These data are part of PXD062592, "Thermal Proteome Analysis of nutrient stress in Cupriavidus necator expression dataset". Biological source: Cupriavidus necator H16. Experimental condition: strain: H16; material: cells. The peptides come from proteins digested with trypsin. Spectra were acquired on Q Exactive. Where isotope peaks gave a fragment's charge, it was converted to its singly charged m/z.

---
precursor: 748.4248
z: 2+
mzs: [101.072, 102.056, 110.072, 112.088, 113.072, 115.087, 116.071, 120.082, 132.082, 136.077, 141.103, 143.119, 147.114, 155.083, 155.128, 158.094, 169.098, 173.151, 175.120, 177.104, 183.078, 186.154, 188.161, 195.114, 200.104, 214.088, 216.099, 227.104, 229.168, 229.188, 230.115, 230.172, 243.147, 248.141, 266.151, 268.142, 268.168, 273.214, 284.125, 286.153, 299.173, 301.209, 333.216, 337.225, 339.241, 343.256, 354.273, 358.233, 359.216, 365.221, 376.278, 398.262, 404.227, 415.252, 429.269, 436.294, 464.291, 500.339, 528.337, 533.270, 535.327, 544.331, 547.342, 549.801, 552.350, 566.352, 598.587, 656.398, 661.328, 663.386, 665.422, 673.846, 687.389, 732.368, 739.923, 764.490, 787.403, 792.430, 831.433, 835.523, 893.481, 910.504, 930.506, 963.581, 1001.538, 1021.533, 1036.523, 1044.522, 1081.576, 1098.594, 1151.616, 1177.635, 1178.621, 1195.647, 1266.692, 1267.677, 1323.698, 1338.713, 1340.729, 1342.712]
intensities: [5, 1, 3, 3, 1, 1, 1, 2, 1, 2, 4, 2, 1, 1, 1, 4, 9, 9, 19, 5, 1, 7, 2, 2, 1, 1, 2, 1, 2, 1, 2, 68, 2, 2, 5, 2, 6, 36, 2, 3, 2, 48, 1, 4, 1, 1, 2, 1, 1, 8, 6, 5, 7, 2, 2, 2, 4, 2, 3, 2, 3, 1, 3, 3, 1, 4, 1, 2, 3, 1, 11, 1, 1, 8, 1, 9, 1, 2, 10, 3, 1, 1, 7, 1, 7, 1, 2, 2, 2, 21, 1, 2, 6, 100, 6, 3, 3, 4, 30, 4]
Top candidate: (+229.16)-APPAVVAQETQR 99%
PTMs: a TMT 6/10/11-plex tag on the N-terminus; Elemental formula: C62[13C]4H111N18[15N]O20; Precursor mass error: -0.5 ppm; Intensity explained: 73%; From protein: Valine--tRNA ligase (valS, Q0K841); Protein positions: 924-935; Organism: Cupriavidus necator; Neutral mass: 1494.835 Da; Order not fixed by the main ion series: T10-Q11
Fragment annotation:
- immonium Q, 101.072
- immonium E, 102.056
- immonium R-NH3, 112.088
- internal PA-CO, 141.103
- y1-NH3, 158.094
- internal PA, 169.098
- y1, 175.120
- internal PP, 195.114
- internal AQ, 200.104
- internal TQ, 230.115
- intact tag, 230.172
- internal PPA, 266.151
- internal PAV, 268.168
- a1, 273.214
- y2-NH3, 286.153
- internal VAQ, 299.173
- b1, 301.209
- internal PPAV, 365.221
- b2, 398.262
- y3, 404.227
- internal PPAVV, 464.291
- y4, 533.270
- internal PPAVVA, 535.327
- y10++, 549.801
- b4, 566.352
- y5, 661.328
- b5, 665.422
- y6, 732.368
- precursor-NH3++, 739.923
- b6, 764.490
- y7, 831.433
- b7, 835.523
- y8, 930.506
- b8, 963.581
- y9, 1001.538
- y10-NH3, 1081.576
- y10, 1098.594
- y11-H2O, 1177.635
- y11-NH3, 1178.621
- y11, 1195.647